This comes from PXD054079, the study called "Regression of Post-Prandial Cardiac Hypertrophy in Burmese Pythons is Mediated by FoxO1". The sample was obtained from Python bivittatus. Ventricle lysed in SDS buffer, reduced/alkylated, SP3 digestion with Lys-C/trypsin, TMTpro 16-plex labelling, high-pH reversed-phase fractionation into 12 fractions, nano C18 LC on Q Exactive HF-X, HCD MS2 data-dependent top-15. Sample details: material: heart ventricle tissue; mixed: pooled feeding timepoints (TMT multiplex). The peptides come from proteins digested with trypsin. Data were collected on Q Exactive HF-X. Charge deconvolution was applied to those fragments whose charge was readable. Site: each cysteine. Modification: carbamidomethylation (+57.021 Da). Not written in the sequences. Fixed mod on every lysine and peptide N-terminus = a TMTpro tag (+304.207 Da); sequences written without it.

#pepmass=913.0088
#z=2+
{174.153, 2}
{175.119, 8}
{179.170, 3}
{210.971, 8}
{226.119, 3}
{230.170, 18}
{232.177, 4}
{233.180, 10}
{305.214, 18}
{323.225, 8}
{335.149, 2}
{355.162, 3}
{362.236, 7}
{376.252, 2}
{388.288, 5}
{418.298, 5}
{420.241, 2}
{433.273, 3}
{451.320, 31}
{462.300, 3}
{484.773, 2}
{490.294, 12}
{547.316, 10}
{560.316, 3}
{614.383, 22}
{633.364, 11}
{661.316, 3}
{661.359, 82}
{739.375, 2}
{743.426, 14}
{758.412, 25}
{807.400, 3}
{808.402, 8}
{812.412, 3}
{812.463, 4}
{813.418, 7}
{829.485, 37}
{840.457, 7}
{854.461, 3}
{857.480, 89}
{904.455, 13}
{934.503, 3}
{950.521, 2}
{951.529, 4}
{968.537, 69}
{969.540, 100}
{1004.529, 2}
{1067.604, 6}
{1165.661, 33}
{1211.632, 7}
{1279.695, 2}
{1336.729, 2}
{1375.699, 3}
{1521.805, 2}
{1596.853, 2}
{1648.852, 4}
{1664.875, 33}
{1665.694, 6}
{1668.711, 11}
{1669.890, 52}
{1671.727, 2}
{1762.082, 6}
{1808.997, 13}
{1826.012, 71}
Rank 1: GQGNPVPQEYK - almost certain, 99%
Modified residues: only the fixed ones | Elemental formula: C69[13C]14H131N17[15N]4O24 | Calculated mass: 1824.0027 Da | Protein match: Cell adhesion molecule 3 (CADM3, A0A9F2WFR9) | Position in protein: 263-273 | Species: Python bivittatus | Neutral mass: 1824.003 Da
Ions assigned:
- b6, 857.480
- b4, 661.359
- y5, 968.537
- a6, 829.485
- y1, 451.320
- b5, 758.412
- y2, 614.383
- tag ion, 305.214
- y3, 743.426
- b2, 490.294
- a4, 633.364
- b3, 547.316
- b1, 362.236
- b6-NH3, 840.457
- b9, 1211.632
- y6, 1067.604
- y4-NH3, 854.461
- internal-PQE, 355.162
- internal-PQ, 226.119
- a2, 462.300
- y5++, 484.773
- y5-H2O, 950.521